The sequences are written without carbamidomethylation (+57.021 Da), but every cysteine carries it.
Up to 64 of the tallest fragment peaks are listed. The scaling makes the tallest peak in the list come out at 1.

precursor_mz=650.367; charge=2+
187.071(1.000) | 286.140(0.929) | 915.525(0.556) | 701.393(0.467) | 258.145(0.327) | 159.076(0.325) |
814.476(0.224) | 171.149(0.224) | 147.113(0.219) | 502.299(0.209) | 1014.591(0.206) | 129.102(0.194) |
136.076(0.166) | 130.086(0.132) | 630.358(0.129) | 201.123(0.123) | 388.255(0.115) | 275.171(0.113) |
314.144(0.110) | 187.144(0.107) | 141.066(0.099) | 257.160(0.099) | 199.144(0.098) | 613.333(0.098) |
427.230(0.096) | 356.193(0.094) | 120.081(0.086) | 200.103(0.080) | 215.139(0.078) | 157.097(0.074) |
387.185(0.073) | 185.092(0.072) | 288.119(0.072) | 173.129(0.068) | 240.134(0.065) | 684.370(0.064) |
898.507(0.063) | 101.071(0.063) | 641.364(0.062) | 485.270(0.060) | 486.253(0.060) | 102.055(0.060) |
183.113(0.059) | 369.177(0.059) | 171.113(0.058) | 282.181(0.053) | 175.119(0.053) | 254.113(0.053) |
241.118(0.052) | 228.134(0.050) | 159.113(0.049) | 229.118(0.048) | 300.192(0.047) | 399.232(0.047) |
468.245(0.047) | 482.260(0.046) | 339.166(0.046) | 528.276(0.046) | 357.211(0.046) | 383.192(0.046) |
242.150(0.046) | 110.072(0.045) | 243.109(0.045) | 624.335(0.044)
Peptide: GEVVTLAQNLQK (99%)
Chemical formula: C56H98N16O19; Monoisotopic mass: 1298.7194 Da; Intensity explained: 84%; Bond coverage: 10 of 11; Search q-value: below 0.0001; Residues the ladder does not order: G1-E2
Fragment ions:
187.071 → b2
286.140 → b3
915.525 → y8
701.393 → y6
258.145 → a3
159.076 → a2
814.476 → y7
171.149 → int(VV-CO)
147.113 → y1
502.299 → y4
1014.591 → y9
129.102 → y1-H2O
130.086 → y1-NH3
630.358 → y5
201.123 → int(VT)
388.255 → y3
275.171 → y2
314.144 → int(AQN)
187.144 → int(TL-CO)
257.160 → y2-H2O
199.144 → int(VV)
613.333 → y5-NH3
427.230 → int(LAQN)
356.193 → int(QNL)
200.103 → int(AQ)
215.139 → int(TL)
173.129 → int(VT-CO)
684.370 → y6-NH3
898.507 → y8-NH3
101.071 → imm. Q
641.364 → p-H2O(2+)
485.270 → y4-NH3
486.253 → b5
102.055 → imm. E
183.113 → int(VT-H2O)
282.181 → int(VVT-H2O)
228.134 → int(NL)
229.118 → int(EV)
300.192 → int(VVT)
399.232 → y7-NH3(2+)
468.245 → b5-H2O
242.150 → int(LQ)
243.109 → int(QN)

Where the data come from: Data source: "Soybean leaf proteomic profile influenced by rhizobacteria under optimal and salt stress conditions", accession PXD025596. The origin of the sample is Glycine max. Sample details: material: leaf; setting: growth chamber, vermiculite; time: 28 days after planting. Enzymatic digestion was performed using trypsin. The instrument was Q Exactive HF.